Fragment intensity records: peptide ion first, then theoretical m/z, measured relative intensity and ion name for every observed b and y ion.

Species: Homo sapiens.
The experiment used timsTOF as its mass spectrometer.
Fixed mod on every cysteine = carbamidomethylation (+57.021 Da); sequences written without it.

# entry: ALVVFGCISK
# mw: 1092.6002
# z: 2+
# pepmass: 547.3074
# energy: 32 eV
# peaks
{564.2810, 985} (y5)
{711.3494, 611} (y6)
{747.3858, 541} (b7)
{810.4178, 999} (y7)
{909.4863, 416} (y8)
{1022.5703, 652} (y9)
$$$$

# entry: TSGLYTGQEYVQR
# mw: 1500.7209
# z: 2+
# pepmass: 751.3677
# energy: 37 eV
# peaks
{246.1084, 999} (b3)
{303.1775, 403} (y2)
{359.1925, 522} (b4)
{402.2459, 990} (y3)
{522.2559, 367} (b5)
{565.3093, 926} (y4)
{680.3250, 559} (b7)
{694.3519, 825} (y5)
{808.3835, 422} (b8)
{822.4105, 568} (y6)
{879.4319, 541} (y7)
{980.4796, 990} (y8)
{1143.5430, 559} (y9)
{1256.6270, 82} (y10)
$$$$

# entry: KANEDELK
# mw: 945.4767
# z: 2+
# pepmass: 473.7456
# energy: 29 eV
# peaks
{389.2395, 646} (y3)
{504.2664, 512} (y4)
{558.2518, 999} (b5)
{633.3090, 76} (y5)
{687.2944, 386} (b6)
{747.3519, 462} (y6)
{818.3890, 646} (y7)
$$$$

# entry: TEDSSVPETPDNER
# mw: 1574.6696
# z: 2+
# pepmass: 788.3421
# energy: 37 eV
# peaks
{304.1616, 333} (y2)
{433.1565, 510} (b4)
{520.1885, 250} (b5)
{619.2570, 370} (b6)
{630.2842, 380} (y5)
{731.3318, 203} (y6)
{860.3745, 260} (y7)
{957.4272, 999} (y8)
{1056.4956, 125} (y9)
{1143.5277, 448} (y10)
{1345.5867, 370} (y12)
$$$$

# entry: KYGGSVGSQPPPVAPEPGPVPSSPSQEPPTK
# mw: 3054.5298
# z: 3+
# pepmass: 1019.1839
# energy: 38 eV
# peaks
{349.1870, 442} (b3)
{442.2660, 699} (y4)
{529.7669, 911} (b11(2+))
{577.7880, 699} (y11(2+))
{578.2933, 504} (b12(2+))
{663.3461, 566} (b14(2+))
{704.3594, 469} (y14(2+))
{752.8857, 999} (y15(2+))
{776.3937, 734} (b16(2+))
{864.4210, 884} (b9)
{865.9334, 681} (y17(2+))
{883.4520, 248} (y8)
{901.9572, 645} (b19(2+))
{951.4915, 981} (b20(2+))
{961.4738, 469} (b10)
{1043.5338, 964} (b22(2+))
{1048.0389, 460} (y21(2+))
{1087.0498, 486} (b23(2+))
{1096.5653, 398} (y22(2+))
{1154.5688, 477} (y11)
{1155.5793, 557} (b12)
{1160.5946, 601} (y23(2+))
{1254.6477, 380} (b13)
{1325.6848, 742} (b14)
{1504.7642, 300} (y15)
{1551.7802, 389} (b16)
$$$$

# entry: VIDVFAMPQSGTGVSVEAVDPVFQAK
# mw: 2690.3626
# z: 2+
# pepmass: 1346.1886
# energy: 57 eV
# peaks
{328.1867, 859} (b3)
{346.2085, 779} (y3)
{427.2551, 659} (b4)
{493.2769, 689} (y4)
{574.3235, 549} (b5)
{645.3607, 470} (b6)
{689.3981, 629} (y6)
{776.4011, 809} (b7)
{804.4250, 629} (y7)
{903.4935, 390} (y8)
{974.5306, 450} (y9)
{1001.5125, 250} (b9)
{1088.5444, 290} (b10)
{1103.5731, 100} (y10)
{1145.5659, 120} (b11)
{1246.6136, 689} (b12)
{1289.6736, 400} (y12)
{1445.7634, 350} (y14)
{1603.8326, 999} (y16)
$$$$